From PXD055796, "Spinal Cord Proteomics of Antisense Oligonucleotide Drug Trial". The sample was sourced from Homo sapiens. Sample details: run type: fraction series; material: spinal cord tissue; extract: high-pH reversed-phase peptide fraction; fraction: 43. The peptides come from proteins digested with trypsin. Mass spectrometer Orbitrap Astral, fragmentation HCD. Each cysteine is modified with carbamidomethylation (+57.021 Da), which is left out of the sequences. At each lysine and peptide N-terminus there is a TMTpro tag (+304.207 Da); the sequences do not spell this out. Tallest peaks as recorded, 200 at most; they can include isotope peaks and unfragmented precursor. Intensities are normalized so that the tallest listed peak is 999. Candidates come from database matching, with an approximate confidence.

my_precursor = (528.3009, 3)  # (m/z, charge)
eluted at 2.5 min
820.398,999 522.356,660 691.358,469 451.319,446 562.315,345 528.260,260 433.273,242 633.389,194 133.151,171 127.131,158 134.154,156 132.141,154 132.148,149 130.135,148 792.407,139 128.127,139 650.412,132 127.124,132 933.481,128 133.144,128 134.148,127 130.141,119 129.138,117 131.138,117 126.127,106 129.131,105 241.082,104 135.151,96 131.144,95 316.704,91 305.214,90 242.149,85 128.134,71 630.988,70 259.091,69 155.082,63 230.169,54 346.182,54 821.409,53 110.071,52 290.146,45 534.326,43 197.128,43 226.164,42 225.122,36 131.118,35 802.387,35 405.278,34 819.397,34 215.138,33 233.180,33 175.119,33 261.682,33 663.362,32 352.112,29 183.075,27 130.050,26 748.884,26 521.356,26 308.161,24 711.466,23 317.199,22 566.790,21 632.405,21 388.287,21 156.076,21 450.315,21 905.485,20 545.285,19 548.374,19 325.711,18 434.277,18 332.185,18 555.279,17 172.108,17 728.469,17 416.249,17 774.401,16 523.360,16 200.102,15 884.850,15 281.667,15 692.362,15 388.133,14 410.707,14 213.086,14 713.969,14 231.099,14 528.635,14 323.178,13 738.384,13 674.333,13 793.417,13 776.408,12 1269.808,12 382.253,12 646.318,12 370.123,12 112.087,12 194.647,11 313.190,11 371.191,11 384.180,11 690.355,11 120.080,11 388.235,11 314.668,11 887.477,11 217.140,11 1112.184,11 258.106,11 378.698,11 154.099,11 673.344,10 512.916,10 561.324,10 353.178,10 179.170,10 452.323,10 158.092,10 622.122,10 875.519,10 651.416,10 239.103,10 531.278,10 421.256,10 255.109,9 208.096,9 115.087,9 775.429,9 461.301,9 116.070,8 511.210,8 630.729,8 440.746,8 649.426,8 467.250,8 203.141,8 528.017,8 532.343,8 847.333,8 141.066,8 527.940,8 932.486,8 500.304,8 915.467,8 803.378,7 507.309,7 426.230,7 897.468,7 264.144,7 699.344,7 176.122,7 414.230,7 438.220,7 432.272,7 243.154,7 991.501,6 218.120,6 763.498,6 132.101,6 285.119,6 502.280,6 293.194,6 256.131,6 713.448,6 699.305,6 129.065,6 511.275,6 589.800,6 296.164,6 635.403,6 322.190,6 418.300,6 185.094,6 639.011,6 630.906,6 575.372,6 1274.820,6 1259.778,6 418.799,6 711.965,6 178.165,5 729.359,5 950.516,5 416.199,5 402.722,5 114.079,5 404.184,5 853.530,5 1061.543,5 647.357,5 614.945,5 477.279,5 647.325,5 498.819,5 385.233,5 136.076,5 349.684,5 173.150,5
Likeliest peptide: QEEELQAK, 99%
Mods: only the fixed ones
Elemental formula: C56[13C]14H117N13[15N]4O23
Precursor mass error: -3.2 ppm
Bonds covered: 7 of 7
Source protein: Myosin-10 (MYH10, P35580)
Residues: 850-857
Taxon: Homo sapiens
Fragment ions:
| m/z | ion |
|---|---|
| 451.319 | y(1) |
| 226.164 | y(1)++ |
| 522.356 | y(2) |
| 261.682 | y(2)++ |
| 650.412 | y(3) |
| 325.711 | y(3)++ |
| 763.498 | y(4) |
| 382.253 | y(4)++ |
| 433.273 | b(1) |
| 562.315 | b(2) |
| 691.358 | b(3) |
| 820.398 | b(4) |
| 933.481 | b(5) |
| 1061.543 | b(6) |
| 632.405 | y(3)-H2O |
| 633.389 | y(3)-NH3 |
| 317.199 | y(3)-NH3++ |
| 875.519 | y(5)-NH3 |
| 545.285 | b(2)-NH3 |
| 673.344 | b(3)-H2O |
| 674.333 | b(3)-NH3 |
| 802.387 | b(4)-H2O |
| 803.378 | b(4)-NH3 |
| 915.467 | b(5)-H2O |
| 405.278 | a(1) |
| 663.362 | a(3) |
| 792.407 | a(4) |
| 905.485 | a(5) |
| 172.108 | internal-QA-CO |
| 200.102 | internal-QA |
| 231.099 | internal-EE-CO |
| 241.082 | internal-EE-H2O |
| 242.149 | internal-LQ |
| 259.091 | internal-EE |
| 353.178 | internal-ELQ-H2O |
| 370.123 | internal-EEE-H2O |
| 371.191 | internal-ELQ |
| 388.133 | internal-EEE |
| 305.214 | intact tag |
| 126.127 | reporter |
| 127.124 | reporter |
| 127.131 | reporter |
| 128.127 | reporter |
| 128.134 | reporter |
| 129.131 | reporter |
| 129.138 | reporter |
| 130.135 | reporter |
| 130.141 | reporter |
| 131.138 | reporter |
| 131.144 | reporter |
| 132.141 | reporter |
| 132.148 | reporter |
| 133.144 | reporter |
| 133.151 | reporter |
| 134.148 | reporter |
| 134.154 | reporter |
| 135.151 | reporter |
| 243.154 | internal-LQ isotope |
| 434.277 | b(1) isotope |
| 452.323 | y(1) isotope |
| 523.360 | y(2) isotope |
| 651.416 | y(3) isotope |
| 692.362 | b(3) isotope |
| 793.417 | a(4) isotope |
| 821.409 | b(4) isotope |